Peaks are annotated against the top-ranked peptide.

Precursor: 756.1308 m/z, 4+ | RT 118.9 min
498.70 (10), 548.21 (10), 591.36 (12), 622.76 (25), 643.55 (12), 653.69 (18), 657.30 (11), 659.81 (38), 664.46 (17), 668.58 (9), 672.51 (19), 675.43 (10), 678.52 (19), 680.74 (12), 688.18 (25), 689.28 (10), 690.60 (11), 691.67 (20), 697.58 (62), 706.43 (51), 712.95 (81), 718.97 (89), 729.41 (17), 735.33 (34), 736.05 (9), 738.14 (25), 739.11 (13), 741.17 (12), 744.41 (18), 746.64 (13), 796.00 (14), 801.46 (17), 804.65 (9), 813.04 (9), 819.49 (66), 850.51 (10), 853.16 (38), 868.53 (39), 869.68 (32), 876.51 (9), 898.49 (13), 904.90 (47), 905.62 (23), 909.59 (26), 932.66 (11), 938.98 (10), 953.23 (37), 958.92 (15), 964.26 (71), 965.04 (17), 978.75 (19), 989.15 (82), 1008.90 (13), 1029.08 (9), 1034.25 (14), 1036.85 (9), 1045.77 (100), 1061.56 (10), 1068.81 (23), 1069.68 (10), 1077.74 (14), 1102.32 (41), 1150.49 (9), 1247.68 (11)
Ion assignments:
- y5, 591.36
- y6 +D, 706.43
- y7 +I, 819.49
- y8 +L, 932.66
- y14++, 813.04
- y17++ +FAI, 978.75
- y18++ +T, 1029.08
- y19++ +P, 1077.74
- y19+++, 718.97
- b7, 868.53
- b15++, 876.51
- b17++ +PQ, 989.15
- b17+++, 659.81
- b18+++ +I, 697.58
- b19++ +L, 1102.32
- b19+++, 735.33
- y7-H2O, 801.46
- b7-H2O, 850.51
- y24+++ or y16++, 904.90
- y9 or b18++, 1045.77
Putative IDs:
1) YFTKNDVPTFAIC(+57.02)HGPQILIDTDDLK (prob. 99%)
Modified residues: carbamidomethylation on C13 | Chemical formula: C137H209N33O42S | Monoisotopic mass: 3020.4954 Da | Share of listed intensity explained: 48% | Bonds covered: 10 of 25 | Protein match: Uncharacterized protein SAV1875 (SAV1875, P0A0K0) | Protein positions: 93-118 | Organism: Staphylococcus aureus | Residues whose order the peaks leave open: Y1-V7, F10-I12, C13-G15, P16-Q17, T22-K26

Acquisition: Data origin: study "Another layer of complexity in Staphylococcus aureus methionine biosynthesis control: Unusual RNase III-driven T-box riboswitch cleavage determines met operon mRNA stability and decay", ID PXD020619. The specimen is from Staphylococcus aureus subsp. aureus str. Newman. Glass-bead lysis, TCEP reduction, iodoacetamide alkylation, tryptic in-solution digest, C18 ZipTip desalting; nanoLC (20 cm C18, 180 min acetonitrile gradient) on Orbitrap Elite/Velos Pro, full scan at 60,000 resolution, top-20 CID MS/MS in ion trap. The digesting enzyme was trypsin. The experiment used CID for fragmentation. Expect fragment mass errors of up to 0.5 m/z.